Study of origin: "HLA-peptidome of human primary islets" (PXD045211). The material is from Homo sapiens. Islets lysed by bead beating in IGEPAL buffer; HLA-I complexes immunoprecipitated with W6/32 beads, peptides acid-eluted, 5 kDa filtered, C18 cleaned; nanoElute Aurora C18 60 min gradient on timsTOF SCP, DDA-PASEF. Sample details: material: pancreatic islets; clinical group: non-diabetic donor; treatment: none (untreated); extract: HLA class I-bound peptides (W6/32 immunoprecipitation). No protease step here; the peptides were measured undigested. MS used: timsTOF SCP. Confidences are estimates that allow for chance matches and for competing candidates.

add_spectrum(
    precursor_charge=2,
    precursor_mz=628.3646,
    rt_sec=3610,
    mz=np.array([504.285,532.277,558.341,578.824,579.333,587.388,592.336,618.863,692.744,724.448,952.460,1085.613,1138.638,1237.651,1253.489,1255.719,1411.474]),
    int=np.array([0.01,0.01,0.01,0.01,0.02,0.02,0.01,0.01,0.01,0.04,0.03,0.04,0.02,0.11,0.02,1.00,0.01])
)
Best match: GLFDVHSILRV (fairly high, 90%)
PTMs: none; Calculated monoisotopic mass: 1254.7085 Da; Precursor mass error: +4.9 ppm; Bond coverage: 4 of 10; Protein: CD276 antigen (CD276, Q5ZPR3); Location: 200-210; Measured neutral mass: 1254.715 Da; Stretches of unproven order: G1-L2, F3-V5, S7-R10
Explained peaks:
p 1255.719
y6 724.448
y9 1085.613
y5 587.388
b10 1138.638
b5 532.277
a5 504.285